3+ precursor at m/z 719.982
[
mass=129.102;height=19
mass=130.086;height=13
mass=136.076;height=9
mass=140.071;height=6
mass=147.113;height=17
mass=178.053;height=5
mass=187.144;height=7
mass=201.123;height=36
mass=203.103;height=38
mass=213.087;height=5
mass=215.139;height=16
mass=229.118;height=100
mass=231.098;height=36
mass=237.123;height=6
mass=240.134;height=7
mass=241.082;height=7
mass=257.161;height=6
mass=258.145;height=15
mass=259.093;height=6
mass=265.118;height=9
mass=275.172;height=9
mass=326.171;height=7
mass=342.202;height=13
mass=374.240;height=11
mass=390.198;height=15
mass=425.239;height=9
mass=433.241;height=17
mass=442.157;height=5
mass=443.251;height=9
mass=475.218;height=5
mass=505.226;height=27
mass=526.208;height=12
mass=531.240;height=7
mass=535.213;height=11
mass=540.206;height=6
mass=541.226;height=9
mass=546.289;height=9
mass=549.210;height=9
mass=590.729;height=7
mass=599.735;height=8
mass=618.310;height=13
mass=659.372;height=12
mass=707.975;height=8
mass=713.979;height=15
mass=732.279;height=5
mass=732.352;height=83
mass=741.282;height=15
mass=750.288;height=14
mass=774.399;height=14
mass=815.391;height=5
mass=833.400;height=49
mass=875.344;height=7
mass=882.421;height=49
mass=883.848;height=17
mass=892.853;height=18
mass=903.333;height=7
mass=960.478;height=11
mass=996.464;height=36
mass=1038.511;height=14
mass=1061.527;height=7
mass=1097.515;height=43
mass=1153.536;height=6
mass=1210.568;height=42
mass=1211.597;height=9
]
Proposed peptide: EEEEDRDGHTWDIGDVQK [0.99]
Modifications: none
Calculated monoisotopic mass: 2156.9247 Da
Bond coverage: 10 of 17
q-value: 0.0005
Protein match: NACHT, LRR and PYD domains-containing protein 2 (NLRP2, Q9NX02)
Location: 520-537
Residues whose order the peaks leave open: E3-D7, G8-H9, G14-D15
Annotated peaks: 129.102 y1-H2O, 130.086 y1-NH3, 147.113 y1, 231.098 a2, 241.082 b2-H2O, 257.161 y2-H2O, 258.145 y2-NH3, 259.093 b2, 275.172 y2, 374.240 y3, 540.206 b9-H2O++, 546.289 y5, 549.210 b9++, 590.729 b10-H2O++, 599.735 b10++, 659.372 y6, 713.979 parent-H2O+++, 741.282 b12-H2O++, 750.288 b12++, 774.399 y7, 875.344 a7, 883.848 b15-H2O++, 892.853 b15++, 903.333 b7, 960.478 y8, 1061.527 y9
Apparently also in the isolation window: VEITYTPSDGTQK (2+, m/z 719.86): 229.118 b2, 342.202 b3, 433.241 y4, 443.251 b4, 732.352 y7, 833.400 y8, 996.464 y9, 1097.515 y10

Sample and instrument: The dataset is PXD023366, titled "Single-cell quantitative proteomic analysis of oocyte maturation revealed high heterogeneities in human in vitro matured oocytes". The biological source of the sample is Homo sapiens. The proteins underwent trypsin digestion. The mass spectrometer used was Q Exactive HF, with HCD as the fragmentation method.